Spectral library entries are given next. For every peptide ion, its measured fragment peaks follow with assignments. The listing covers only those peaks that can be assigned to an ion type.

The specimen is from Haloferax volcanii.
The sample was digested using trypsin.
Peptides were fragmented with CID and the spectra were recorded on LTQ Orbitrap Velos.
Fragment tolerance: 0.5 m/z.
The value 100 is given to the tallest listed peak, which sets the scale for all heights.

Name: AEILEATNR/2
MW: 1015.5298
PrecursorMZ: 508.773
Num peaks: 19
175.11 4 y1
201.15 4 b2
296.12 25 b3-H2O
314.20 8 b3
390.34 6 y3
408.76 26 y7^2+
427.34 5 b4
443.33 3 y4-H2O
461.31 10 y4
499.43 100 p-H2O^2+
556.36 4 b5
590.36 14 y5
627.39 4 b6
686.38 21 y6-NH3
687.42 7 y6-NH3 13C
703.48 12 y6
728.50 4 b7
816.54 23 y7
817.46 4 y7 13C
Estimated confidence: 99%

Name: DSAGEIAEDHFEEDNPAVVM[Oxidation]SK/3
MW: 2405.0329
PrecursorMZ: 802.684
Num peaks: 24
374.28 36 y7^2+
381.20 10 y3
460.25 10 b5
480.28 30 y4
573.18 18 b6
579.25 25 y5
644.37 14 b7
715.72 9 b13^2+
747.42 79 y7
748.46 32 y7 13C
773.18 27 b8 or b14^2+
830.57 38 b15^2+
861.58 15 y8
878.84 9 b16^2+
882.09 28 y15^2+
914.49 17 b17^2+
917.71 83 y16^2+
964.18 33 b18^2+
974.24 100 y17^2+
1013.65 18 b19^2+
1038.75 21 y18^2+
1067.29 64 y19^2+
1086.90 9 b20^2+
1102.80 27 y20^2+
Estimated confidence: 99%

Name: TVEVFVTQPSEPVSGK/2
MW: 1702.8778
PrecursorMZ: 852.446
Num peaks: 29
291.14 2 y3
429.25 2 b4
487.34 14 y5
558.34 9 b5-H2O
576.32 4 b5
657.43 11 b6-H2O
675.30 11 b6
676.36 2 b6 13C
687.82 3 y13^2+
752.42 4 y14^2+
758.57 13 b7-H2O
776.43 10 b7
777.28 2 b7 13C
782.47 3 y8-H2O
800.43 100 y8
801.47 4 y8 13C
886.46 16 b8-H2O
904.48 32 b8
905.50 2 b8 13C
911.49 6 y9-NH3
928.52 18 y9
929.67 2 y9 13C
1029.56 34 y10
1030.69 2 y10 13C
1128.62 12 y11
1199.69 6 b11-H2O
1217.75 12 b11
1275.62 13 y12
1500.85 3 b14
Estimated confidence: 99%

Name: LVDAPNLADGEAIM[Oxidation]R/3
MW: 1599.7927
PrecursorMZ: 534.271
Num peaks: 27
213.13 12 b2
322.17 18 y2
362.28 29 b7^2+
397.76 42 b8^2+
399.19 20 b4
404.25 15 y7^2+
435.27 47 y3
439.79 16 y8^2+
474.91 57 b10-H2O^2+
496.44 11 y9^2+ or b5
506.32 61 y4
507.34 9 y4 13C
548.39 14 b11^2+
583.84 24 b12^2+
601.92 20 y11^2+
610.29 29 b6
635.40 12 y5
637.34 10 y12^2+
692.39 33 y6
694.94 100 y13^2+
714.07 17 b14^2+
723.48 63 b7
724.37 8 b7 13C
794.55 20 b8
807.43 64 y7
878.45 8 y8
909.44 11 b9
Estimated confidence: 99%